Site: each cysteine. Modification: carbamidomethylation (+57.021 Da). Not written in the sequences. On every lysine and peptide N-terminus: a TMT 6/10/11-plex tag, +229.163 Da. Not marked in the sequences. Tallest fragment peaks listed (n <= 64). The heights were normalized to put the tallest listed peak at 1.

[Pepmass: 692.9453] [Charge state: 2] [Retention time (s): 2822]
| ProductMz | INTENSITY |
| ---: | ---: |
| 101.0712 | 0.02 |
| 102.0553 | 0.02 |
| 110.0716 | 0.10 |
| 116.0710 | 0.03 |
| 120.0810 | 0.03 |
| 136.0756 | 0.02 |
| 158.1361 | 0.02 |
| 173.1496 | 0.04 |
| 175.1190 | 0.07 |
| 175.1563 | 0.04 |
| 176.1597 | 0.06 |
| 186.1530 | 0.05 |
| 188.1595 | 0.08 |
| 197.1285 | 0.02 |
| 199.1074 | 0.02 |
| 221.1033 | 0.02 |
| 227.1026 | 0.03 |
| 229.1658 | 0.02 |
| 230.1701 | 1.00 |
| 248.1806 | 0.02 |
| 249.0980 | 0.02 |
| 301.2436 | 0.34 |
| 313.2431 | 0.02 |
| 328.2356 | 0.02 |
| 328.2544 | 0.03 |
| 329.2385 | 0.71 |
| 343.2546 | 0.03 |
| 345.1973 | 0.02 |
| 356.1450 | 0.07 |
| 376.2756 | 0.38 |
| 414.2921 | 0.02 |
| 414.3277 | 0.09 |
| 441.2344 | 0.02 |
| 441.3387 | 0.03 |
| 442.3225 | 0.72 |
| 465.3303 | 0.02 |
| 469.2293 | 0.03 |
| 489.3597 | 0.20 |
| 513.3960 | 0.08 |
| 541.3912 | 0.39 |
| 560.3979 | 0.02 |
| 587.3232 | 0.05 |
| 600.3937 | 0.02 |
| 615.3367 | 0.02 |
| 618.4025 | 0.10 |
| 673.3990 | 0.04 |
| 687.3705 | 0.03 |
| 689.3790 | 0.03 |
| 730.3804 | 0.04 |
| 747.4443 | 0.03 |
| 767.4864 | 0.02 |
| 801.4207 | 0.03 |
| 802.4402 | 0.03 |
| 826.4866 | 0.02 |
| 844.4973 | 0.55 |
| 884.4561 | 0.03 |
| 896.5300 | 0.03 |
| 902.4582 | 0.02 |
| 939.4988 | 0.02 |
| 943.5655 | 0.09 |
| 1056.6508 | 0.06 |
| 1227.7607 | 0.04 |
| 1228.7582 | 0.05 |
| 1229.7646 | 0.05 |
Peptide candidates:
1. VIVPEEIK	99%
PTMs: only the fixed ones
Elemental formula: C59[13C]8H115N11[15N]2O17
Calculated monoisotopic mass: 1383.8743 Da
Error: +1.3 ppm
Bond coverage: 7 of 7
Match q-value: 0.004
Organism: Mus musculus
Observed mass: 1383.876 Da
Termini: one end was not made by the enzyme
Residues whose order the peaks leave open: none
Ions assigned: imm. E = 102.0553; int(VP) = 197.1285; int(PE-CO) = 199.1074; int(PE) = 227.1026; tag ion = 230.1701; a1 = 301.2436; b1 = 329.2385; int(PEE) = 356.1450; y1 = 376.2756; a2 = 414.3277; b2 = 442.3225; int(PEEI) = 469.2293; y2 = 489.3597; a3 = 513.3960; b3 = 541.3912; y3-H2O = 600.3937; y3 = 618.4025; y4 = 747.4443; b5 = 767.4864; y5-H2O = 826.4866; y5 = 844.4973; b6 = 896.5300; y6 = 943.5655; y7 = 1056.6508

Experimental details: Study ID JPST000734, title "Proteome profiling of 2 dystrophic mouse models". Sample species: Mus musculus. Sample conditions: strain: C57BL/6 background; material: tibialis anterior muscle; health: mixed: healthy and Duchenne muscular dystrophy models; multiplexed genotypes: wild type, mdx, mdx52 (3 mice each); fraction: IEF fraction 55. Peptides were produced with trypsin as the protease. Note that the data were acquired on Q Exactive with HCD fragmentation.